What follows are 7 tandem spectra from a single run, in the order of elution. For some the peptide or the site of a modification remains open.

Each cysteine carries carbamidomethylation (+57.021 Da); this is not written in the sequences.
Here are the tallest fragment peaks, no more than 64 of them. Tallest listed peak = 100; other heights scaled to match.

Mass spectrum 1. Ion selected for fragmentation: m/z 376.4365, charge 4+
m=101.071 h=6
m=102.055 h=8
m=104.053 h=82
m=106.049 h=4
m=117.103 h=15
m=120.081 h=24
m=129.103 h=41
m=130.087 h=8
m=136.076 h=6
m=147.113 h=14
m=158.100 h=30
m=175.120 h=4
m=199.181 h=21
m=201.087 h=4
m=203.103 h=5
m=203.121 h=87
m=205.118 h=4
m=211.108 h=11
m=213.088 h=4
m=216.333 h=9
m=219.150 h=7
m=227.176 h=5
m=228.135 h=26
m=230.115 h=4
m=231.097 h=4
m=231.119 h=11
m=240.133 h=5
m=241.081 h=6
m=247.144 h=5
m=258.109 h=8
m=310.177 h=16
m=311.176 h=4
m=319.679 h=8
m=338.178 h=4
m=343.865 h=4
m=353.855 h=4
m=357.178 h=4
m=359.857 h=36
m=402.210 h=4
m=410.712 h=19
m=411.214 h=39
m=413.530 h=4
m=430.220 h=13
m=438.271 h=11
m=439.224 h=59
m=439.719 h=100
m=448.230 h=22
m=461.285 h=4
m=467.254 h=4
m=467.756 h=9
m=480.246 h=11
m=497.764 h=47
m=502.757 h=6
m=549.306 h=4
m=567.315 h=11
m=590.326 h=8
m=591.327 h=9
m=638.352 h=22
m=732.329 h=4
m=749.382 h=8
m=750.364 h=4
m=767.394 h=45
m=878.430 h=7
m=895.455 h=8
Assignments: {"immonium E": 102.06, "immonium F": 120.08, "y1": 175.12, "a2": 219.15, "b2": 247.14, "y8+++": 338.18, "y8-H2O++": 497.76}
Top hit: FVEDTKNEVHER (prob. 0.45); or FGSCQQGVAATFTK as its M+1 isotope (prob. 0.10)
More than one peptide fits the precursor and some of the fragments.
Probably mixed in: MVQEAEKYK (3+, m/z 375.86): y1 147.11, y2 310.18, y3 438.27, y4 567.32, y5 638.35, y6 767.39, y7 895.46

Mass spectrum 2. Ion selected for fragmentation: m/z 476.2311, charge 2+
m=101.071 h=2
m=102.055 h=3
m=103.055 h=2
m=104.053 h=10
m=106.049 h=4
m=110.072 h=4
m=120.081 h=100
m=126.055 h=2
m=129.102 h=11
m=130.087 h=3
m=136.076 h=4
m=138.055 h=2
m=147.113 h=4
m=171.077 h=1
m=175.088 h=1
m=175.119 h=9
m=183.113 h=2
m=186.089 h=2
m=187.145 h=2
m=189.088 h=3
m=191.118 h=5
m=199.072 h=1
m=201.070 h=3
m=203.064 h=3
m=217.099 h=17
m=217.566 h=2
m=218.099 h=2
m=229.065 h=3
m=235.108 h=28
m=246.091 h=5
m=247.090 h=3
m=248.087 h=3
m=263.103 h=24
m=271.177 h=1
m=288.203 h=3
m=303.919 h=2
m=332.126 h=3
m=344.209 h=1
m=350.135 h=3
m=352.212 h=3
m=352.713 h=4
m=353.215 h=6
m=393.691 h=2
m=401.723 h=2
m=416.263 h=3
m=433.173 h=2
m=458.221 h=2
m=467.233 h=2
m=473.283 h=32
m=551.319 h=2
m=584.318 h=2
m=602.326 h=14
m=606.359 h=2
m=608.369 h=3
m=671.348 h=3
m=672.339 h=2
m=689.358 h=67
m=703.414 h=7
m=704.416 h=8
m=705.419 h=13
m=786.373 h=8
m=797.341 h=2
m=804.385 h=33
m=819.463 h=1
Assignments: {"immonium Q": 101.07, "immonium E": 102.06, "immonium F": 120.08, "y1": 175.12, "int(GQ)": 186.09, "int(DS)": 203.06, "a2": 235.11, "b2": 263.10, "y2-NH3": 271.18, "y2": 288.20, "b3-H2O": 332.13, "b3": 350.14, "y7-H2O++": 393.69, "y3": 416.26, "y4": 473.28, "y5-H2O": 584.32, "y5": 602.33, "y6-H2O": 671.35, "y6": 689.36, "y7-H2O": 786.37, "y7": 804.39}
Top hit: FDSEGQLR (prob. 0.99)
Mods: none | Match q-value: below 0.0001

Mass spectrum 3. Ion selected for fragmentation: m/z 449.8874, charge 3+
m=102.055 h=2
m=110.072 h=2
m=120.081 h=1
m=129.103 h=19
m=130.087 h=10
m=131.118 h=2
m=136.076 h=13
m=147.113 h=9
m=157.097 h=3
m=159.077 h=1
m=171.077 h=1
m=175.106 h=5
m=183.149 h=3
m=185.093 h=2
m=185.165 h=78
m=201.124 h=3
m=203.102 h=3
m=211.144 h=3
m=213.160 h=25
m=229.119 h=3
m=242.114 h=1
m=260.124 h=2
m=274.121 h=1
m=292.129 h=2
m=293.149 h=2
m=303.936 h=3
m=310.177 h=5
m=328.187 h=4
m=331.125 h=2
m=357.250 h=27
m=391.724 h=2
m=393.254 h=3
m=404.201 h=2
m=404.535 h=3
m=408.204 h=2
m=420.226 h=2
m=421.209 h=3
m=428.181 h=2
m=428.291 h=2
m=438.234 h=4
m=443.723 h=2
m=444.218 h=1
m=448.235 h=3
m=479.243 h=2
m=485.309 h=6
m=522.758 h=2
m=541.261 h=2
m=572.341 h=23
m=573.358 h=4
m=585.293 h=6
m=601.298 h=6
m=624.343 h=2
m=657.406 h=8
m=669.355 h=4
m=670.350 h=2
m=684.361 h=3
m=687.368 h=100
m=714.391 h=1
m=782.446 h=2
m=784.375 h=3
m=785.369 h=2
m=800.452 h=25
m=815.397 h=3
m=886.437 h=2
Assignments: {"immonium H": 110.07, "a2": 175.11, "b2-H2O": 185.09, "b2": 203.10, "y4++": 293.15, "y6++": 408.20, "y7++": 443.72, "y3": 448.24, "y8++": 479.24, "y9++": 522.76, "y4": 585.29, "y5": 684.36, "y6": 815.40, "y7": 886.44}
Top hit: TTTSAAMVHCLR (prob. 0.90)
Mods: only the fixed ones | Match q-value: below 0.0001

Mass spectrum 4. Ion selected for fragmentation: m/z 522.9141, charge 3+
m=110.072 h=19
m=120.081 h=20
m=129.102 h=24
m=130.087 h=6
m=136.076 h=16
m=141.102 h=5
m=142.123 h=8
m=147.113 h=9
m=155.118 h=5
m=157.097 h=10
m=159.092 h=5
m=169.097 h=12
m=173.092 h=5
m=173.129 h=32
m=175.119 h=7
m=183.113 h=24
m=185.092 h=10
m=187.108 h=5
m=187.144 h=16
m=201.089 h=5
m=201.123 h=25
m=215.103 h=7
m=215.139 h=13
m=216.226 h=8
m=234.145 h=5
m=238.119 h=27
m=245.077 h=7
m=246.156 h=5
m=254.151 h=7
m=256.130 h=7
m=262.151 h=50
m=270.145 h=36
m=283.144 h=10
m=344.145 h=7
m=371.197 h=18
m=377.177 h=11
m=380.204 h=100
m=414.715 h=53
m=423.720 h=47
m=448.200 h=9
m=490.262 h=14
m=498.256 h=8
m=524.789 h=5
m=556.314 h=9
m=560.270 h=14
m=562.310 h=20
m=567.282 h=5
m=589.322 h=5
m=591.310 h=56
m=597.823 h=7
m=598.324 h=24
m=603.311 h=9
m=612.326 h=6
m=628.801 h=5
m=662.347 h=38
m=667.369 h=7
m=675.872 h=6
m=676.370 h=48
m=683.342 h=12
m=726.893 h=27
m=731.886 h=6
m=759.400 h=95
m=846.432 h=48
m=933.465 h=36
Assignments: {"immonium H": 110.07, "immonium F": 120.08, "y1-H2O": 129.10, "y1-NH3": 130.09, "immonium Y": 136.08, "y1": 147.11, "y2": 234.15, "a2": 283.14, "b3": 448.20, "y10++": 560.27, "y11++": 628.80}
Top hit: FYHPEKDDGMLSK (prob. 0.65); or FYHPDKEDGMLSK (prob. 0.25)
More than one peptide fits the precursor and some of the fragments.

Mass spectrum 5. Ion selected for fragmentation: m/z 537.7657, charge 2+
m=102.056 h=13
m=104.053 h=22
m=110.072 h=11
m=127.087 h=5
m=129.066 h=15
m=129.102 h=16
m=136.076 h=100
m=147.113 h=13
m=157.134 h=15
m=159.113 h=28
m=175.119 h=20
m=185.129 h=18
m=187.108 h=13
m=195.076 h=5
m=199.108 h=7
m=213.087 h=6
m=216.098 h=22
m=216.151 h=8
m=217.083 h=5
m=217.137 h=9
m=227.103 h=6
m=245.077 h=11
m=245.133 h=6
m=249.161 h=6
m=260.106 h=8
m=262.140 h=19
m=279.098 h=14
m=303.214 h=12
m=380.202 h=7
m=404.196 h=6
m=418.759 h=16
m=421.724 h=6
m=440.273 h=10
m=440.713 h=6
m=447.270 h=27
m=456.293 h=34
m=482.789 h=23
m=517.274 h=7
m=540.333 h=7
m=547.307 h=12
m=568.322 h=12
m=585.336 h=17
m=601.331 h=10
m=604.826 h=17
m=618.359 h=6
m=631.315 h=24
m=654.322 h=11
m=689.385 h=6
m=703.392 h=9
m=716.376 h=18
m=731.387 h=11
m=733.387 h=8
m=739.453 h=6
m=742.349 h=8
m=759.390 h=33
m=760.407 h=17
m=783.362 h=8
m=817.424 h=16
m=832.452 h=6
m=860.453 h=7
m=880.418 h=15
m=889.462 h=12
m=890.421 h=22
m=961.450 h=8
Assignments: {"immonium E": 102.06, "immonium M": 104.05, "b2": 129.07, "y1": 175.12, "y4": 456.29, "y5": 585.34, "y6": 716.38, "y7": 817.42}
Top hit: AGETMEPALR (prob. 0.99)
Mods: none | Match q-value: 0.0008
Probably mixed in: LAMQNLNDR (2+, m/z 537.77): b2 185.13, y4 517.27, y5 631.32, y7 890.42, y8 961.45

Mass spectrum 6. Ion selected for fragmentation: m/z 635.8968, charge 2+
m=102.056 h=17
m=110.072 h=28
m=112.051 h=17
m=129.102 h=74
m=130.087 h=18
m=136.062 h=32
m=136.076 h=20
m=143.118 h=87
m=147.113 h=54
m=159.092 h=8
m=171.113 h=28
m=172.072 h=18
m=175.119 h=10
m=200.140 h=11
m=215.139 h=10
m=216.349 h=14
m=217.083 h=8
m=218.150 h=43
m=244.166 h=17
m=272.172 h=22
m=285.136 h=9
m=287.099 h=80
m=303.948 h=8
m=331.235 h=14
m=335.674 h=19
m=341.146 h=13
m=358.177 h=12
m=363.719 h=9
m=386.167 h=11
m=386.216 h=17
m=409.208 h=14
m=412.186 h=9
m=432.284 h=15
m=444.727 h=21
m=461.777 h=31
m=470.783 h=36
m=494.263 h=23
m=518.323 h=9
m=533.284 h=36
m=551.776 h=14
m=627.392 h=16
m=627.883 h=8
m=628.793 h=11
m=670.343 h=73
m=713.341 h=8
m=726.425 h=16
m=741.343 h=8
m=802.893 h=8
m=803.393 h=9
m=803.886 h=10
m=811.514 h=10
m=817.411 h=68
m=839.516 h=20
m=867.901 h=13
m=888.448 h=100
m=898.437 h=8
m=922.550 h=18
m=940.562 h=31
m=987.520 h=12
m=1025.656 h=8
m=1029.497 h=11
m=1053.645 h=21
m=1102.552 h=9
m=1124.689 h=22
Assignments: {"y1-H2O": 129.10, "y1-NH3": 130.09, "y1": 147.11, "y2-H2O": 200.14, "y2": 218.15, "y3": 331.24, "b7++": 363.72, "y4": 432.28, "b9-H2O++": 461.78, "b9++": 470.78, "b10-H2O++": 518.32, "b7": 726.43, "a8": 811.51, "b8": 839.52, "b9-H2O": 922.55, "b9": 940.56, "a10": 1025.66, "b10": 1053.65, "b11": 1124.69}
Top hit: RIIAANSITLAK (prob. 0.90)
Mods: none | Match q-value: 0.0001

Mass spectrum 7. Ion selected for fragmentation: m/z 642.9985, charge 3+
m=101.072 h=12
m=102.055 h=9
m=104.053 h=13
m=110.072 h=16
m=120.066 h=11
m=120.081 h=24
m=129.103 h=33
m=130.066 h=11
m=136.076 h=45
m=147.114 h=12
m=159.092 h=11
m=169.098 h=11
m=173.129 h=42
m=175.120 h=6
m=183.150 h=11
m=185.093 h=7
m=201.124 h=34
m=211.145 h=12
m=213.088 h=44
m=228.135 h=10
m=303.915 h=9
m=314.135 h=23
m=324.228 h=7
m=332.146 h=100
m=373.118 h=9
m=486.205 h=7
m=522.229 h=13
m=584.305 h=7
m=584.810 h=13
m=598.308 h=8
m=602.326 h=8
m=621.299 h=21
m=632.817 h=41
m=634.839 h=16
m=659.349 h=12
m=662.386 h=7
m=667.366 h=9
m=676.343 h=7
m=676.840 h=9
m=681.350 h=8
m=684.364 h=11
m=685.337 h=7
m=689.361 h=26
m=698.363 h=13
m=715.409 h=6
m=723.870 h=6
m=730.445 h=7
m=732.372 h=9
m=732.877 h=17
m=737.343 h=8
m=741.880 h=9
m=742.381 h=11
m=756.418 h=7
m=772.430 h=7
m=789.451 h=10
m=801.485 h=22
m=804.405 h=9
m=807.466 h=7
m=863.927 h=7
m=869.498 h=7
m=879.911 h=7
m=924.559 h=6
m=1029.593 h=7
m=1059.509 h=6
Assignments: {"y1-H2O": 102.06, "immonium M": 104.05, "immonium H": 110.07, "y1": 120.07, "a2": 173.13, "b2": 201.12, "y3-H2O": 314.14, "int(PLL)": 324.23, "y3": 332.15, "b12-H2O++": 689.36, "b12++": 698.36, "b13-H2O++": 732.88, "b13++": 741.88, "b13++ M+1": 742.38, "y15++": 863.93}
Top hit: LSPLLLHHTMDHSIPDT (prob. 0.90)
Mods: none | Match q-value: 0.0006
Probably mixed in: CPDIAIQLAGTK (2+, m/z 643.84): y1 147.11, b3 373.12, b4 486.21, y7 730.45, y8 801.49, y10 1029.59

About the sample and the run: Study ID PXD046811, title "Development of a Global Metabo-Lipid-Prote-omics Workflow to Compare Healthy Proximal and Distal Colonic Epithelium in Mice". Biological source: Mus musculus. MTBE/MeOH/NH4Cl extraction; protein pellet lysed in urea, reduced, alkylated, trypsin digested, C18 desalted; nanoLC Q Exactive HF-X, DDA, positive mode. The sample: genotype: wild type; health: healthy. Digested with trypsin. MS2 spectra: HCD, acquired on Q Exactive HF-X.